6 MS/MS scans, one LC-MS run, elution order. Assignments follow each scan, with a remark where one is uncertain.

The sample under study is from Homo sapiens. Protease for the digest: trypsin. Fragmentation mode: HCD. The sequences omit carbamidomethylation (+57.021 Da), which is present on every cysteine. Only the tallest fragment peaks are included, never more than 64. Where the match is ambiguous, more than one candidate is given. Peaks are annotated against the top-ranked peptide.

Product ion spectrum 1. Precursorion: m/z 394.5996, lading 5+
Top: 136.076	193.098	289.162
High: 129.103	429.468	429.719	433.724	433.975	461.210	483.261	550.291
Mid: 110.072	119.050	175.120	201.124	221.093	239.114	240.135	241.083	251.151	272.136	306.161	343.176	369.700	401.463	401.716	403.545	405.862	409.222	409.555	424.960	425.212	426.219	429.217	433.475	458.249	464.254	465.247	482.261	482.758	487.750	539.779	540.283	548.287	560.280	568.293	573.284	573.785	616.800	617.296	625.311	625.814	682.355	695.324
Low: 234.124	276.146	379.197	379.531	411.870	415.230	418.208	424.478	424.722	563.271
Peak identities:
* 175.120 = y1
* 289.162 = y2
* 461.210 = y4
* 695.324 = y6
* 426.219 = y7++
* 482.758 = y8++
* 539.779 = y9++
* 568.293 = y10++
* 379.197 = y10+++
* 625.311 = y11++
* 221.093 = b2
* 272.136 = y2-NH3
* 616.800 = y11-NH3++
* 193.098 = a2
* 110.072 = imm. H
* 136.076 = imm. Y
* 379.531 = y10+++ 13C
* 540.283 = y9++ 13C
* 625.814 = y11++ 13C
Ranking:
1) GYEEKLNGNLRPHGDNR, probability 99%
Molecular formula: C82H129N29O28
Matched intensity: 50%
Protein's organism: Homo sapiens
Residues the ladder does not order: G1-Y2, E3-L6, P12-H13, G14-D15

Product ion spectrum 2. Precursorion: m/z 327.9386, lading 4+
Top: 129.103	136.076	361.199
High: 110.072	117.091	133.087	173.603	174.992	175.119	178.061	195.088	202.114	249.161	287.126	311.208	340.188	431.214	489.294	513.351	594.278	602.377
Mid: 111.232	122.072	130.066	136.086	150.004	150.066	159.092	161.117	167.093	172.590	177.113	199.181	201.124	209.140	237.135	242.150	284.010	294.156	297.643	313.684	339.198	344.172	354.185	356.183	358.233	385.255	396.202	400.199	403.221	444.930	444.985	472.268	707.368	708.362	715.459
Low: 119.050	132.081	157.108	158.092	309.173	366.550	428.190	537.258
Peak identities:
* 175.119 = y1
* 361.199 = y2
* 489.294 = y3
* 602.377 = y4
* 715.459 = y5
* 358.233 = y5++
* 339.198 = y7+++
* 313.684 = y9++++
* 195.088 = b2
* 294.156 = b3
* 431.214 = b4
* 594.278 = b5
* 297.643 = b5++
* 707.368 = b6
* 354.185 = b6++
* 157.108 = y1-H2O
* 158.092 = y1-NH3
* 344.172 = y2-NH3
* 172.590 = y2-NH3++
* 472.268 = y3-NH3
* 167.093 = a2
* 403.221 = a4
* 209.140 = int. HV-CO
* 237.135 = int. HV
* 400.199 = int. VHY
* 537.258 = int. HVHY
* 110.072 = imm. H
* 136.076 = imm. Y
* 159.092 = imm. W
Ranking:
1) GHVHYLIKWR, probability 99%
Molecular formula: C63H93N19O12
Matched intensity: 53%
Protein's organism: Homo sapiens
Residues the ladder does not order: none

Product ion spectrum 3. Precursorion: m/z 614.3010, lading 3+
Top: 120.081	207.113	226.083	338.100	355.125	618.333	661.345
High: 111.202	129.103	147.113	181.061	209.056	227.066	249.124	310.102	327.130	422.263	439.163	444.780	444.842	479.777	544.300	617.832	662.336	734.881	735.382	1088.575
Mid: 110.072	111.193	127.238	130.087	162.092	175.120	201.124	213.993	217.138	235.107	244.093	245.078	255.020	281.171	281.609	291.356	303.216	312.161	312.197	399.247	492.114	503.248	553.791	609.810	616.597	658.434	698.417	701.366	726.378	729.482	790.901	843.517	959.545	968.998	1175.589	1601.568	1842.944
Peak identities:
* 147.113 = y1
* 658.434 = y6
* 729.482 = y7
* 843.517 = y8
* 422.263 = y8++
* 479.777 = y9++
* 544.300 = y10++
* 617.832 = y11++
* 661.345 = y12++
* 734.881 = y13++
* 244.093 = b2
* 129.103 = y1-H2O
* 130.087 = y1-NH3
* 226.083 = b2-H2O
* 227.066 = b2-NH3
* 355.125 = b3-H2O
* 207.113 = int. FS-CO
* 235.107 = int. FS
* 245.078 = int. ED
* 399.247 = int. RGGK
* 120.081 = imm. F
Ranking:
1) ENEFSFEDNAIRGGKK, probability 99%
Molecular formula: C79H121N23O28
Matched intensity: 50%
Protein's organism: Homo sapiens
Residues the ladder does not order: E1-N2, I11-K15

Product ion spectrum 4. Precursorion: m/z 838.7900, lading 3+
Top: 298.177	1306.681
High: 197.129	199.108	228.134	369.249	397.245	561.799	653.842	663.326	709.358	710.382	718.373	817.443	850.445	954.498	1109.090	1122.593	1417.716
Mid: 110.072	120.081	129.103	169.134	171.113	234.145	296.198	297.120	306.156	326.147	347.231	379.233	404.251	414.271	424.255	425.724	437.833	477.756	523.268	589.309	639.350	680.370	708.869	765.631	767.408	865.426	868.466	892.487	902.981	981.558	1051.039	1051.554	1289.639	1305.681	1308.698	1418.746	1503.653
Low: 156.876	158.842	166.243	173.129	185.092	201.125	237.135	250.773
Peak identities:
* 234.145 = y2
* 347.231 = y3
* 404.251 = y4
* 718.373 = y7
* 817.443 = y8
* 954.498 = y9
* 477.756 = y9++
* 1122.593 = y11
* 561.799 = y11++
* 1306.681 = y13
* 653.842 = y13++
* 767.408 = y15++
* 902.981 = y18++
* 1109.090 = y22++
* 199.108 = b2
* 298.177 = b3
* 397.245 = b4
* 639.350 = b6
* 710.382 = b7
* 868.466 = b9
* 129.103 = y1-H2O
* 1289.639 = y13-NH3
* 1417.716 = y14-NH3
* 708.869 = y14-H2O++
* 709.358 = y14-NH3++
* 1051.039 = y21-NH3++
* 379.233 = b4-H2O
* 850.445 = b9-H2O
* 171.113 = a2
* 369.249 = a4
* 169.134 = int. PV-CO
* 173.129 = int. SI-CO
* 185.092 = int. PS
* 197.129 = int. PV
* 201.125 = int. SI
* 228.134 = int. VQ
* 237.135 = int. HV
* 296.198 = int. PVV
* 306.156 = int. PAH
* 424.255 = int. PVVQ
* 589.309 = int. PSPAHV
* 110.072 = imm. H
Ranking:
1) TPVVQNAASIVQPSPAHVGQQ(deam)GLSK, probability 50%
2) TPVVQNAASIVQPSPAHVGQ(deam)QGLSK, probability 40%
Positional isomers that this scan does not fully resolve.
Protein's organism: Homo sapiens

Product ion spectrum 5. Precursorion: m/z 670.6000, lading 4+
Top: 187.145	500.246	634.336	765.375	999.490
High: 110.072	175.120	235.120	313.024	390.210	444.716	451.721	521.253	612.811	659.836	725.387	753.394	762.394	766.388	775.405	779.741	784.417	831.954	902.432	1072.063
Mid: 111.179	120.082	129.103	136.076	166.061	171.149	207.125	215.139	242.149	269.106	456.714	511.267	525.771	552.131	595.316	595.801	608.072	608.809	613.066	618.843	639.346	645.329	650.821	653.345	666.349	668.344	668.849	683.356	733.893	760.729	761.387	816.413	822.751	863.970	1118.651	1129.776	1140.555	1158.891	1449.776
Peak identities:
* 175.120 = y1
* 390.210 = y3
* 521.253 = y4
* 634.336 = y5
* 765.375 = y6
* 902.432 = y7
* 451.721 = y7++
* 999.490 = y8
* 500.246 = y8++
* 1072.063 = y19++
* 760.729 = y20+++
* 779.741 = y21+++
* 215.139 = b2
* 733.893 = b14++
* 784.417 = b15++
* 775.405 = b15-H2O++
* 831.954 = b16-H2O++
* 187.145 = a2
* 666.349 = precursor-NH3++++
* 207.125 = int. PH-CO
* 235.120 = int. PH
* 242.149 = int. LQ
* 269.106 = int. HM
* 110.072 = imm. H
Ranking:
1) TLQGHSVIRSATNTTLPHMLMSQR, probability 99%
Molecular formula: C112H191N37O35S2
Matched intensity: 66%
Protein's organism: Homo sapiens
Residues the ladder does not order: T1-L2, S6-T14, S22-Q23

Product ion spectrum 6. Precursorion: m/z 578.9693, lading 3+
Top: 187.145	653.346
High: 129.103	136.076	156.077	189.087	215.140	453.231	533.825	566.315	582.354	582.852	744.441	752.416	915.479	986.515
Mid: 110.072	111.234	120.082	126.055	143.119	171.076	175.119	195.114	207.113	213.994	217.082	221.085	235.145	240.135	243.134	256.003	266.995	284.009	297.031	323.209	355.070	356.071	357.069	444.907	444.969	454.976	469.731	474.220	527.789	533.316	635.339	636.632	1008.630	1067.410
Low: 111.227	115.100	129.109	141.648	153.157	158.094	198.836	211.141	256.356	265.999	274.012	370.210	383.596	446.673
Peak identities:
* 175.119 = y1
* 453.231 = y3
* 566.315 = y4
* 653.346 = y5
* 752.416 = y6
* 915.479 = y7
* 986.515 = y8
* 217.082 = b2
* 474.220 = b4
* 158.094 = y1-NH3
* 635.339 = y5-H2O
* 189.087 = a2
* 120.082 = imm. F
* 136.076 = imm. Y
Ranking:
1) SEKEFKAYVSLFMR, probability 99%
Molecular formula: C80H123N19O22S
Matched intensity: 40%
Protein's organism: Homo sapiens
Residues the ladder does not order: S1-E2, K3-E4, F5-K6, F12-M13